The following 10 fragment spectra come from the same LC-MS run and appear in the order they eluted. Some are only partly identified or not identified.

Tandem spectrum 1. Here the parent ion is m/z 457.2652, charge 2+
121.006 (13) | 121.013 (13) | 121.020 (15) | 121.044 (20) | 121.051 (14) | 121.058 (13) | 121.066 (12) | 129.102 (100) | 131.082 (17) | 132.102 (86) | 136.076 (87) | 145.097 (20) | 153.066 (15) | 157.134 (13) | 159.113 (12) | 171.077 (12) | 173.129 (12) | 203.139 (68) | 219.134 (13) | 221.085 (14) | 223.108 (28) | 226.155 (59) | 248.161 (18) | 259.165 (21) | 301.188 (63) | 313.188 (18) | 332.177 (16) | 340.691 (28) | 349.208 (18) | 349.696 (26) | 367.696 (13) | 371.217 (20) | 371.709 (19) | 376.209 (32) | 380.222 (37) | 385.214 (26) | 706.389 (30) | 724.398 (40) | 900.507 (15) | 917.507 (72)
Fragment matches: none made
Shortlist: unassigned

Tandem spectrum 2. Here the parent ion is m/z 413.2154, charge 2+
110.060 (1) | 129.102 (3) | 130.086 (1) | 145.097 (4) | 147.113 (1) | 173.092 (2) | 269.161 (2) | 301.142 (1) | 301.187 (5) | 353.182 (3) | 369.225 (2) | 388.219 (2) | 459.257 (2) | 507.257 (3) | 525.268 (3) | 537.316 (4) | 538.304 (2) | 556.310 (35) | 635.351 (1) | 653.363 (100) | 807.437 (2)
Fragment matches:
y3 369.225
y5 537.316
y5++ 269.161
Shortlist:
- GSGSPAPPR [0.90]
Theoretical neutral mass: 824.4141 Da; Mass error: +2.6 ppm; Protein's organism: Homo sapiens

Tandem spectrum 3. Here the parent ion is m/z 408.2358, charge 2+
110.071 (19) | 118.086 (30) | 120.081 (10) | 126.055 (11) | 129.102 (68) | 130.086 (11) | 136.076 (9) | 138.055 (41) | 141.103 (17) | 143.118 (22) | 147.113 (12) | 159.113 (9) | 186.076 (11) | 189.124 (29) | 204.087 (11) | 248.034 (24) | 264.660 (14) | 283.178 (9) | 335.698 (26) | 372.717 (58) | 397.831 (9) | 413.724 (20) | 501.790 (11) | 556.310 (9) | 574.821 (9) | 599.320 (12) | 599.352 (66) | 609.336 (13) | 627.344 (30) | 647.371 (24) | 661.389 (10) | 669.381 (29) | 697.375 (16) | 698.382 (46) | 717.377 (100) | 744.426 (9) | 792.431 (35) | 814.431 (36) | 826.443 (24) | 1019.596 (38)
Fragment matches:
y1 118.086
y2 189.124
y7 647.371
y8 744.426
y8++ 372.717
b7 627.344
b8 698.382
b7-H2O 609.336
a2 141.103
a7 599.352
int(PGK) 283.178
int(PGKSSV) 556.310
Shortlist:
- APGKSSVAV [0.85]
- APAKSATAV [0.15]
The fragments do not clearly separate these candidates.
Theoretical neutral mass: 814.4549 Da; Mass error: +2.7 ppm; Protein's organism: Homo sapiens

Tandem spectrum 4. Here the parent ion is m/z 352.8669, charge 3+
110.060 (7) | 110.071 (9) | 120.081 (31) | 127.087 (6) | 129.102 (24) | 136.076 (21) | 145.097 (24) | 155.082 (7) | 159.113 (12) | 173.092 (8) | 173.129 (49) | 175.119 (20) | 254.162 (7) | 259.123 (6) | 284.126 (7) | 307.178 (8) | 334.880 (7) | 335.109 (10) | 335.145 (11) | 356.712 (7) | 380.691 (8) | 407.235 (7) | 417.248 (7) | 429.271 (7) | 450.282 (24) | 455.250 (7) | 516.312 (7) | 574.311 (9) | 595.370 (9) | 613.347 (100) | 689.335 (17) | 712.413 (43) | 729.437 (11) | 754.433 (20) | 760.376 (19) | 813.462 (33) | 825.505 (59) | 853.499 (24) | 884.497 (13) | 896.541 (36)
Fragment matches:
y1 175.119
y3 450.282
y4 613.347
y4++ 307.178
y5 712.413
y5++ 356.712
y6 813.462
y6++ 407.235
y7 884.497
b2 173.092
b2-H2O 155.082
a2 145.097
immonium F 120.081
immonium Y 136.076
Shortlist:
- ATATVYFKR [0.99]
Theoretical neutral mass: 1055.5764 Da; Mass error: +2.4 ppm; Protein's organism: Homo sapiens

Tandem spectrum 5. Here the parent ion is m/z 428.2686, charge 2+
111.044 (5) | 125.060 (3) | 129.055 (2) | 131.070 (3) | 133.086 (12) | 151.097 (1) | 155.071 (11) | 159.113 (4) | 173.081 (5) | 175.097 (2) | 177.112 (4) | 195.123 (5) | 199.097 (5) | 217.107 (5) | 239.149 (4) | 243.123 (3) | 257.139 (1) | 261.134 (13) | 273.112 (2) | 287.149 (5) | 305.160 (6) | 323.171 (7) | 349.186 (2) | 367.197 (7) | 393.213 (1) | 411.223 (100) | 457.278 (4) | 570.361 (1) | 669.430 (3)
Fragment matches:
y5 457.278
y6 570.361
y7 669.430
a2 159.113
Shortlist:
- SVVIPAAAK [0.65]
- something else [0.35]

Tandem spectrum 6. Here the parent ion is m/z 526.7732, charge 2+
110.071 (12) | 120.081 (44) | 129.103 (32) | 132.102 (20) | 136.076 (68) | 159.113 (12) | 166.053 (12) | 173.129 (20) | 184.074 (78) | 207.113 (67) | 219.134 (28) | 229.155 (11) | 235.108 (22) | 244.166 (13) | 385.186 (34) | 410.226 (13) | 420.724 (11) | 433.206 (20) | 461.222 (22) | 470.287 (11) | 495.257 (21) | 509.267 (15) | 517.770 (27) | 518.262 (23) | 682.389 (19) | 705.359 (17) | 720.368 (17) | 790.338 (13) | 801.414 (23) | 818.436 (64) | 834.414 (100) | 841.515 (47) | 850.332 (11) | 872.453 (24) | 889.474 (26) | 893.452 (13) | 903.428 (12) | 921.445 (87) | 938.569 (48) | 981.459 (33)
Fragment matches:
y1 132.102
y2 219.134
y6 705.359
y7 818.436
y8 889.474
b2 235.108
b6 720.368
b7 834.414
b8 921.445
b8++ 461.222
y7-NH3 801.414
y8-NH3 872.453
b8-H2O 903.428
a2 207.113
a8 893.452
p-H2O++ 517.770
p-NH3++ 518.262
immonium Y 136.076
Shortlist:
- YAIRESNSI [0.99]
Theoretical neutral mass: 1051.5298 Da; Mass error: +1.9 ppm; Protein's organism: Homo sapiens

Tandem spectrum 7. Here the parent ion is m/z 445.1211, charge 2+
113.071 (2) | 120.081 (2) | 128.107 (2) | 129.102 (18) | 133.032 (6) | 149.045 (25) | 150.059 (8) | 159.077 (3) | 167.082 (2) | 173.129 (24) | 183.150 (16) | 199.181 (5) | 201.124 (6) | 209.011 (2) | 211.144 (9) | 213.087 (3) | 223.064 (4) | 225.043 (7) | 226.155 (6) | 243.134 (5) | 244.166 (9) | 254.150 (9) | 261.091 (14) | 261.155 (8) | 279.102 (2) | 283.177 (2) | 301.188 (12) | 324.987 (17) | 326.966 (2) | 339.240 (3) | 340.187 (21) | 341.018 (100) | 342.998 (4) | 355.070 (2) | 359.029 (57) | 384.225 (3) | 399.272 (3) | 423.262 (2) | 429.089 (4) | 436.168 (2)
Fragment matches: none made
Shortlist: unassigned

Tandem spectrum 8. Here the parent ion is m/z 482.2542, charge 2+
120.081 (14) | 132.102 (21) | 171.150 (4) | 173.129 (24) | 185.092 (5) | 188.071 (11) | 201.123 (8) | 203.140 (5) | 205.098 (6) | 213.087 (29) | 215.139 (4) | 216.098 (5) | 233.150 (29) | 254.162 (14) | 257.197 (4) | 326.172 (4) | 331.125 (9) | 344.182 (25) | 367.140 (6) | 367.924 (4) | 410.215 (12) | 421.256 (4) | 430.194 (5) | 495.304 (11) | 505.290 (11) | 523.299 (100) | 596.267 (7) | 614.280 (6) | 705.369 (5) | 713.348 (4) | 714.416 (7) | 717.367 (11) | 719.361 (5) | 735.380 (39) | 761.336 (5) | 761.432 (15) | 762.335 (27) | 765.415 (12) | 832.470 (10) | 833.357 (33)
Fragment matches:
y1 132.102
y2 233.150
b2 216.098
b3 331.125
b4 430.194
y2-H2O 215.139
b6-H2O 614.280
b7-H2O 713.348
Shortlist:
- SQDVTTVTL [0.90]
Theoretical neutral mass: 962.4920 Da; Mass error: +1.9 ppm; Protein's organism: Homo sapiens

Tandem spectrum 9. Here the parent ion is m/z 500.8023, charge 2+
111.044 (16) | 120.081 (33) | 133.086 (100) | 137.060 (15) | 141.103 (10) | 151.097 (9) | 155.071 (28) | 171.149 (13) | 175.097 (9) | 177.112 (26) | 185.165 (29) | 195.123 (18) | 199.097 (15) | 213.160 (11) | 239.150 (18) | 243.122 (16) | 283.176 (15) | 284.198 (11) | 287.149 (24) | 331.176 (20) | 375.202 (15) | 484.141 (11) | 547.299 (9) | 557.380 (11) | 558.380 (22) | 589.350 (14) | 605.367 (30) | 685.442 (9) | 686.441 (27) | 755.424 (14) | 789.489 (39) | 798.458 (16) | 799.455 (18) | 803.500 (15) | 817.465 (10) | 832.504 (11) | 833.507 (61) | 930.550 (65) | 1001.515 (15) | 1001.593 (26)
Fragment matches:
y5 557.380
y6 685.442
y7 832.504
a2 141.103
immonium F 120.081
Shortlist:
- APFQGRVLI [0.60]
- something else [0.40]

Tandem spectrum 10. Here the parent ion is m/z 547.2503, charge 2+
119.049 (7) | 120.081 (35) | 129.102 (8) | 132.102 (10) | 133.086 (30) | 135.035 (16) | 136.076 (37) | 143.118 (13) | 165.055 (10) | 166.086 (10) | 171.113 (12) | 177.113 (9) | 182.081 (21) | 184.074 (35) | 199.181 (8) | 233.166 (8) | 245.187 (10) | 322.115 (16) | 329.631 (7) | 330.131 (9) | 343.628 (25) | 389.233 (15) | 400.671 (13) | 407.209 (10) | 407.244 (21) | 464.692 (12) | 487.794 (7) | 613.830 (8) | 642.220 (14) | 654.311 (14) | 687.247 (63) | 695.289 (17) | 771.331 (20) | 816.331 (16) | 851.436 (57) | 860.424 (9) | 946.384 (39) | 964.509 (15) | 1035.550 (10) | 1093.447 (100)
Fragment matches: none made
Shortlist: unknown

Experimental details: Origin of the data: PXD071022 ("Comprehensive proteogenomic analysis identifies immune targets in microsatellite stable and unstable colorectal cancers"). The biological source of the sample is Homo sapiens. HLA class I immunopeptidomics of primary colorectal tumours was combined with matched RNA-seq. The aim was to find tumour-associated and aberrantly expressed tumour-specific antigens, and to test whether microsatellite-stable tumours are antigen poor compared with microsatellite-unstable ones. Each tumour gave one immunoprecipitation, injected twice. Conditions of this sample: material: primary tumor tissue (colon); clinical group: gastrointestinal stromal tumor; extract: HLA class I peptides (W6/32 immunoprecipitation). Data were acquired on peptides that had not been treated with a protease. What were the spectra measured on? Orbitrap Ascend.